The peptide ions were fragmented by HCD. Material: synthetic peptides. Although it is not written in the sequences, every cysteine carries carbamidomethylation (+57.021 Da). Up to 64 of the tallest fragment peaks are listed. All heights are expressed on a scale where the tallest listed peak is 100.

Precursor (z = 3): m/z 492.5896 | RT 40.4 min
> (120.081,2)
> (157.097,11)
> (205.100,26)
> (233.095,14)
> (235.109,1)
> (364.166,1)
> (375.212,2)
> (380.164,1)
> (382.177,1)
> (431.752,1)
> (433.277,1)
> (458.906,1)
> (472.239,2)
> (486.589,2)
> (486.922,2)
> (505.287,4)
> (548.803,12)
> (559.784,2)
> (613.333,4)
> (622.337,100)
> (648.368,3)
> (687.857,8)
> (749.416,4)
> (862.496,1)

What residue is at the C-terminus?
K, that is, lysine.

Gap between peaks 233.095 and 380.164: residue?
The residue matching the gap of 147.069 is phenylalanine (F), residue mass 147.068.

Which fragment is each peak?
433.277 y4
648.368 y6 +SQ
749.416 y7 +T
375.212 y7^2
862.496 y8 +L
431.752 y8^2
505.287 y9^2 +F
548.803 y10^2 +S
622.337 y11^2 +F
687.857 y12^2 +M
458.906 y12^3
233.095 b2 +TM
380.164 b3 +F
613.333 y11-18^2
205.100 a2
486.589 precursor-18^3
235.109 int. FS
364.166 int. FSF-18
382.177 int. FSF
120.081 immonium F
486.922 precursor-18^3 iso1

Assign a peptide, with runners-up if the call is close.
TMFSFLTSQSKAK
How sure: 0.99